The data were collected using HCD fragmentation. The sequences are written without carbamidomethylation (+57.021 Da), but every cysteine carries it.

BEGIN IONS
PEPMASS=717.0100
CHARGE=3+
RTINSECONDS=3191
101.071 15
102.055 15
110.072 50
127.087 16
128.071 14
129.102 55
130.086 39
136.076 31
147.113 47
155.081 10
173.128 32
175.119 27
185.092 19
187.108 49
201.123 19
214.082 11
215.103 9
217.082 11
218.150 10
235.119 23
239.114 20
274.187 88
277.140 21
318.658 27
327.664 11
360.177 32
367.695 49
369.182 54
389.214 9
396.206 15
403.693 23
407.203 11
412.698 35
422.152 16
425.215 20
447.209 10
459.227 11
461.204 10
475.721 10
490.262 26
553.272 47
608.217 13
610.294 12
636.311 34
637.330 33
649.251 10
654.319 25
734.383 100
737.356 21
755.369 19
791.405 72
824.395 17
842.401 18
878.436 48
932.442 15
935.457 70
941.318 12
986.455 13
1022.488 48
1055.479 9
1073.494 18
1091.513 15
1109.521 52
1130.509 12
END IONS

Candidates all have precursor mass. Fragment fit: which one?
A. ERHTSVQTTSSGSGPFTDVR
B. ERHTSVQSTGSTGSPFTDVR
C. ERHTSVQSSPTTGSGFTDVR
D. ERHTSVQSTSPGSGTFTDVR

A. Ion matches (b and y): 14 for A, 10 for B, 7 for C and 6 for D.

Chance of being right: 99%
Matched peaks:
175.119: y1
274.187: y2
389.214: y3
490.262: y4
637.330: y5
734.383: y6
367.695: y6++
791.405: y7
396.206: y7++
878.436: y8
935.457: y9
1022.488: y10
1109.521: y11
932.442: y18++
459.227: y9-H2O++
1091.513: y11-H2O
102.055: a1
127.087: int. GP-CO
155.081: int. GP
187.108: int. SV
215.103: int. DV
217.082: int. TD
239.114: int. HT
425.215: int. HTSV
461.204: int. PFTD
101.071: Q immonium
110.072: H immonium